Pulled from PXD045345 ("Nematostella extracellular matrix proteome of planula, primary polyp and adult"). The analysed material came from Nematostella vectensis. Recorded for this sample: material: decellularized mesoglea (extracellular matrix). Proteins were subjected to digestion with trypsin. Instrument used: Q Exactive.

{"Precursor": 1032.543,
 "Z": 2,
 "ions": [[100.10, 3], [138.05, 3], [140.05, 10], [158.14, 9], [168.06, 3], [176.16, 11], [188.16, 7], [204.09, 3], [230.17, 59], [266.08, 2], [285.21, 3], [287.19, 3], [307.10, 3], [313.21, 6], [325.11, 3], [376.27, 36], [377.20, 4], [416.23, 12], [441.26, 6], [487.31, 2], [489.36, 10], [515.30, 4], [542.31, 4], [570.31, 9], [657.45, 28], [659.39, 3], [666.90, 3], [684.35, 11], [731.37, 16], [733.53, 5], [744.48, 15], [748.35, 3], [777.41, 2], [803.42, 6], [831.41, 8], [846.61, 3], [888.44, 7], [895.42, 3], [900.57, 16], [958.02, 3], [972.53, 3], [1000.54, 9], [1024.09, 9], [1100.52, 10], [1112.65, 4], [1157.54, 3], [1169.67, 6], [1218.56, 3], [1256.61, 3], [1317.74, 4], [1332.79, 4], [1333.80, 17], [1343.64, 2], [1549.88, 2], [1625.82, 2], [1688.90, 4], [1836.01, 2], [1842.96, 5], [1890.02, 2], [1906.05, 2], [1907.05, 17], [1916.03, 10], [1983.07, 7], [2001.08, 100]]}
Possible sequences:
1. [TMT6plex]-M[Oxidation]QENFGPDGVSPALK[TMT6plex]	99%
Formula: C85[13C]8H148N20[15N]2O28S | Calculated mass: 2063.0763 Da | Protein match: Dystroglycan 1 (NEMVEDRAFT_v1g244701, A7SEJ5) | Residues: 1605-1619 | Measured neutral mass: 2063.071 Da | Residues the ladder does not order: Q2-N4, P7-D8, G9-V10, P12-A13
Ion assignments: 376.27 y1, 489.36 y2, 657.45 y4, 744.48 y5, 900.57 y7, 1112.65 y9, 1169.67 y10, 377.20 b1, 748.35 b4, 895.42 b5, 441.26 b2-CH4SO, 570.31 b3-CH4SO, 684.35 b4-CH4SO, 831.41 b5-CH4SO, 888.44 b6-CH4SO, 1100.52 b8-CH4SO, 1157.54 b9-CH4SO, 1256.61 b10-CH4SO, 1343.64 b11-CH4SO, 1000.54 precursor-CH4SO^2, 230.17 whole tag